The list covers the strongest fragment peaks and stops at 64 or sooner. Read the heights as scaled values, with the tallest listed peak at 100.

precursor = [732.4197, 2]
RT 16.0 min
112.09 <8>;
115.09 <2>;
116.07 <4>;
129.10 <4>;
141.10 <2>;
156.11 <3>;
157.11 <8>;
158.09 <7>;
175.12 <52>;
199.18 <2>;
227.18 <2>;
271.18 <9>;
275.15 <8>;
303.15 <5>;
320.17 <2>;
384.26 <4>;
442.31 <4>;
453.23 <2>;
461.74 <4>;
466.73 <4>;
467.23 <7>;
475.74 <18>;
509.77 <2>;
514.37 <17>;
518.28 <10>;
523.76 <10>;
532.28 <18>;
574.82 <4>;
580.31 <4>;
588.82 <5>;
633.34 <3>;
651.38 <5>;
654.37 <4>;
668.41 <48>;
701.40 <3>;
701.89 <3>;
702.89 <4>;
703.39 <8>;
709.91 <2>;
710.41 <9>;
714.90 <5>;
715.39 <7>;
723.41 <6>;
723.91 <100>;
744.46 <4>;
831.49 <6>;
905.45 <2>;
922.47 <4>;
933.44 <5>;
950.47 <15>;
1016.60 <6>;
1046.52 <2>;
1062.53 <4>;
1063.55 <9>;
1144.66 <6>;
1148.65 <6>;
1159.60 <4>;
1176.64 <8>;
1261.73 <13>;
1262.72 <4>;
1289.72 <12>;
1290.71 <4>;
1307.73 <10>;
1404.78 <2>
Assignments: 175.12: y1 +R, 514.37: y4 +LLI, 744.46: y6 +TE, 831.49: y7 +S, 1016.60: y8 +K(+57.02), 1144.66: y9 +Q, 1307.73: y10 +Y, 654.37: y10^2, 320.17: b2 +RY, 633.34: b4 +QK(+57.02), 950.47: b7 +STE, 475.74: b7^2, 1063.55: b8 +L, 532.28: b8^2, 1176.64: b9 +L, 588.82: b9^2, 1289.72: b10 +I, 157.11: y1-H2O, 158.09: y1-NH3, 271.18: y2-NH3, 384.26: y3-NH3, 1290.71: y10-NH3, 303.15: b2-NH3, 933.44: b7-NH3, 466.73: b7-H2O^2, 467.23: b7-NH3^2, 1046.52: b8-NH3, 523.76: b8-NH3^2, 1159.60: b9-NH3, 580.31: b9-NH3^2, 922.47: a7, 1148.65: a9, 1261.73: a10, 723.41: precursor-H2O^2, 723.91: precursor-NH3^2, 199.18: int LL-CO, 227.18: int LL, 112.09: imm(R-NH3)
Peptide: RYQK(+57.02)STELLIR (prob. 90%)
Molecular formula: C64H110N20O19; Mass error: -0.5 ppm; Intensity explained: 73%; Backbone bonds with an ion: 9 of 10; Order taken from the database: T6-E7

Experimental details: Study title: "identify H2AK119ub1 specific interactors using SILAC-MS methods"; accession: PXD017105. Organism of origin: Homo sapiens. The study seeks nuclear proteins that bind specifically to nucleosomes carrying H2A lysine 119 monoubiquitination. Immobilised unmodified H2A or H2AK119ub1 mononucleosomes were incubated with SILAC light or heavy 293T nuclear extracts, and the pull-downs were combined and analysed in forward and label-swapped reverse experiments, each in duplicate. Recorded for this sample: strain: HEK293T; material: nuclear extract pull-down; extract: mononucleosome pull-down, in-gel digest; bait: H2AK119ub1 mononucleosome and unmodified H2A mononucleosome mixed. Proteins were digested with trypsin. Mass spectrometer Q Exactive, fragmentation HCD.